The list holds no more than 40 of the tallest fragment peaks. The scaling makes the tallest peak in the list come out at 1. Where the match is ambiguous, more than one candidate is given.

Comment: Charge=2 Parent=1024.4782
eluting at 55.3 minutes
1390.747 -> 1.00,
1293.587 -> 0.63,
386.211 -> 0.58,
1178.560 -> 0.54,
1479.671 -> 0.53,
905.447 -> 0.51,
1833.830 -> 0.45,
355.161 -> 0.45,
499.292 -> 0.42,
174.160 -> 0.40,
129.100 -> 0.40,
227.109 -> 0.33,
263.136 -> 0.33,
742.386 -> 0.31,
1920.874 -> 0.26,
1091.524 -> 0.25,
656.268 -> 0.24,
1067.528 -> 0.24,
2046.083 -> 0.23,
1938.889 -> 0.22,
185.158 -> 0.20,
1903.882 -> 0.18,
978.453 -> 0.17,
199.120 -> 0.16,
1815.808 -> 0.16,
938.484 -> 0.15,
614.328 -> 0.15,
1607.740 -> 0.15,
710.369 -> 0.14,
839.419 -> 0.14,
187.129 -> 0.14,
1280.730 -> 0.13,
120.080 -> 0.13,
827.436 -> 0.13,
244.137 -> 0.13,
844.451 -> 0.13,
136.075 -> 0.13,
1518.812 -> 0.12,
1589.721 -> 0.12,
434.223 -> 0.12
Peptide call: LTPEQWDSWYQDLPNR
Match confidence: high
Other candidates: none found
Molecular formula: C93H130N24O29 | Mass error: -0.8 ppm | Bonds covered: 11 of 15 | Neutral mass: 2046.942 Da | Residues whose order the peaks leave open: L1-T2, P3-E4, P14-R16
Fragment annotation:
1390.747 -> 1.00 none,
1293.587 -> 0.63 y10,
386.211 -> 0.58 y3,
1178.560 -> 0.54 y9,
1479.671 -> 0.53 y11,
905.447 -> 0.51 y7,
1833.830 -> 0.45 y14,
355.161 -> 0.45 internal PEQ,
499.292 -> 0.42 y4,
174.160 -> 0.40 none,
129.100 -> 0.40 none,
227.109 -> 0.33 none,
263.136 -> 0.33 none,
742.386 -> 0.31 y6,
1920.874 -> 0.26 none,
1091.524 -> 0.25 y8,
656.268 -> 0.24 internal PEQWD,
1067.528 -> 0.24 none,
2046.083 -> 0.23 none,
1938.889 -> 0.22 none,
185.158 -> 0.20 none,
1903.882 -> 0.18 none,
978.453 -> 0.17 none,
199.120 -> 0.16 none,
1815.808 -> 0.16 y14-H2O,
938.484 -> 0.15 none,
614.328 -> 0.15 y5,
1607.740 -> 0.15 y12,
710.369 -> 0.14 none,
839.419 -> 0.14 none,
187.129 -> 0.14 none,
1280.730 -> 0.13 none,
120.080 -> 0.13 none,
827.436 -> 0.13 none,
244.137 -> 0.13 none,
844.451 -> 0.13 none,
136.075 -> 0.13 Imm-Y,
1518.812 -> 0.12 none,
1589.721 -> 0.12 y12-H2O,
434.223 -> 0.12 none

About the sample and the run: Enzyme: trypsin.